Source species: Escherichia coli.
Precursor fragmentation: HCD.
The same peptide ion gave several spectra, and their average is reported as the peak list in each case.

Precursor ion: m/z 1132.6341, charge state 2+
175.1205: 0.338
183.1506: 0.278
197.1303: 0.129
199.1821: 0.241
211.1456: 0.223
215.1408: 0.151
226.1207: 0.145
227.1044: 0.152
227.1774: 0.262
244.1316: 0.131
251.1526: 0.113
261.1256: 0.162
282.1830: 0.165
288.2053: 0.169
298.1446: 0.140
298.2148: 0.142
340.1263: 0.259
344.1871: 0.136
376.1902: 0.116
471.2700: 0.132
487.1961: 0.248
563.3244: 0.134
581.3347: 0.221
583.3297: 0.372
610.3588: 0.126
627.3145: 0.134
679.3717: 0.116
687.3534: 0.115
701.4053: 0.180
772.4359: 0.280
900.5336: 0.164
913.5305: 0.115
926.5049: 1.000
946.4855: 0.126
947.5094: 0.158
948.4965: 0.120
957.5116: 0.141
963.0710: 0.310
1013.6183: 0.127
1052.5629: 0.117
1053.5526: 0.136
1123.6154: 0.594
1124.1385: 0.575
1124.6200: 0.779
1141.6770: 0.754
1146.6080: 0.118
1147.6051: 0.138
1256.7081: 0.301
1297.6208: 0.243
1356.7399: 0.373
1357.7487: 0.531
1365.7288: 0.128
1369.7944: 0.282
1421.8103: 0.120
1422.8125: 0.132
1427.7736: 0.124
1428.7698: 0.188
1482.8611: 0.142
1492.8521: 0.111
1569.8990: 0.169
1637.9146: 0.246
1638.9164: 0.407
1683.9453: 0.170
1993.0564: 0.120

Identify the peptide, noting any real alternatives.
Q(pyro)LDKLNSLLDGALKAGLNEIR (firm, 99%)

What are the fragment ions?
y1 175.12 | a2 197.13 | LL-CO internal 199.18 | LL internal 227.18 | DK internal 244.13 | y2 288.21 | b5-H2O 563.32 | b5 581.33 | y6 701.41 | y7 772.44 | y8 900.53 | y18(2+) 963.07 | y9 1013.62 | b10 1123.62 | precursor-NH3(2+) 1124.14 | b10 13C 1124.62 | y11 1141.68 | y12 1256.71 | y13 1369.79 | b14 1492.85 | y15 1569.90 | y16 1683.95